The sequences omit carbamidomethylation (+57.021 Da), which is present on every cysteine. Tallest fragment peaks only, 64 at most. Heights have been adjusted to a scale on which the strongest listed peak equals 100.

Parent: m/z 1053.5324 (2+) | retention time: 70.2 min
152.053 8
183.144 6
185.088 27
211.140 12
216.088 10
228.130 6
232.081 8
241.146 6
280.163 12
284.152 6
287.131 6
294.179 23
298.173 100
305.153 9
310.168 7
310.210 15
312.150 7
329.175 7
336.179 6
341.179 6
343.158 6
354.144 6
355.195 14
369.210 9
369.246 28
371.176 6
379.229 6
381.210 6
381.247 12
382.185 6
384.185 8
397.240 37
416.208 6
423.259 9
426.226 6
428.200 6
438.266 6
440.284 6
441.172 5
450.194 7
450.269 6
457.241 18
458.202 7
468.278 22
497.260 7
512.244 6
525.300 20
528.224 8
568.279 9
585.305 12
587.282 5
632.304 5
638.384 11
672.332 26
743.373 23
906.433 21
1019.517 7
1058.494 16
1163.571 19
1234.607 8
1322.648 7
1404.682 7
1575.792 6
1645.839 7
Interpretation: SPLVAGLM(+15.99)SAGSLYASQYFK
How sure: very high, 99%
Runners-up: none close
PTMs: oxidation on M8; Formula: C96H148N22O29S; Calculated mass: 2105.0503 Da; Explained intensity: 60%; Cleavages seen: 14 of 19; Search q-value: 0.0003; Source protein: Internal virion protein (gp35, A9J7C2); Protein positions: 153-172; Precursor neutral mass: 2105.050 Da
Identified fragments: 298.173 b3+, 397.240 b4+, 369.246 a4+, 672.332 y5+, 743.373 y6+, 294.179 y2+, 468.278 b5+, 906.433 y7+, 525.300 b6+, 1163.571 y10+, 457.241 y3+, 310.210 internal PLV, 585.305 y4+, 280.163 b3-H2O+, 381.247 internal PLVA, 638.384 b7+, 568.279 y4-NH3+, 1234.607 y11+, 1404.682 y13-CH4SO+, 450.194 internal YASQ, 1019.517 y8+, 379.229 b4-H2O+, 440.284 a5+, 438.266 internal PLVAG, 450.269 b5-H2O+

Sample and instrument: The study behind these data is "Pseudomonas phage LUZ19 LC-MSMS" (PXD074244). Organism: Pseudomonas phage LUZ19. Proteomic characterisation of purified virions of the lytic Pseudomonas aeruginosa phage LUZ19, done alongside cryo-electron microscopy of the virion structure and cryo-electron tomography of its attachment to host cells. A single sample was analysed to identify the virion proteins. Proteins were digested with trypsin. Acquisition instrument: impact II.